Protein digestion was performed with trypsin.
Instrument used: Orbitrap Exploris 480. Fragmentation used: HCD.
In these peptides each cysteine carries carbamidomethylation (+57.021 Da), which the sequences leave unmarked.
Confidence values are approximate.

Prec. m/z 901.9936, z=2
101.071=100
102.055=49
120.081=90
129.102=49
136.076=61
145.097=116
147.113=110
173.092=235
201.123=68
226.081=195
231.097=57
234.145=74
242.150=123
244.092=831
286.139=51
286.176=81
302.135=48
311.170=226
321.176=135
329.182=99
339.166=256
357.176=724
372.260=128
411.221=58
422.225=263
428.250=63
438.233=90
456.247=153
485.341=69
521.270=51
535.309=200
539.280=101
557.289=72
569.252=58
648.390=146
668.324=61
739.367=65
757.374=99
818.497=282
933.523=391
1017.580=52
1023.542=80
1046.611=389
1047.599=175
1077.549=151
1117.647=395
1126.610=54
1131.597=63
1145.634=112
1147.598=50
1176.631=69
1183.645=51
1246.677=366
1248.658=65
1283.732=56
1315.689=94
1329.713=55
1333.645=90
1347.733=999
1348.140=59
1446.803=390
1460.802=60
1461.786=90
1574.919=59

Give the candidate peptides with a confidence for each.
ENIVTEALDGLLLTSSK (99%)

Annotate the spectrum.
{"147.113": "y1", "234.145": "y2", "321.176": "y3", "422.225": "y4", "535.309": "y5", "648.390": "y6", "818.497": "y8", "933.523": "y9", "1046.611": "y10", "1117.647": "y11", "1246.677": "y12", "1347.733": "y13", "1446.803": "y14", "244.092": "b2", "357.176": "b3", "456.247": "b4", "557.289": "b5", "757.374": "b7", "129.102": "y1-H2O", "1329.713": "y13-H2O", "226.081": "b2-H2O", "339.166": "b3-H2O", "438.233": "b4-H2O", "539.280": "b5-H2O", "668.324": "b6-H2O", "739.367": "b7-H2O", "102.055": "a1", "329.182": "a3", "428.250": "a4", "201.123": "internal-VT", "231.097": "internal-TE", "286.139": "internal-LDG", "302.135": "internal-TEA"}

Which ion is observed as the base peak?
Peak at m/z 1347.733, assigned y13: the last 13 residues (TEALDGLLLTSSK), charge 1+.

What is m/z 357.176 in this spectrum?
Peak m/z 357.176 -> b3: the first 3 residues (ENI), charge 1+.

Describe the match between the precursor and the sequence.
The error is +3.0 ppm relative to the theoretical m/z of 901.9909.

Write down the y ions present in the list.
y1, y2, y3, y4, y5, y6, y8, y9, y10, y11, y12, y13 and y14.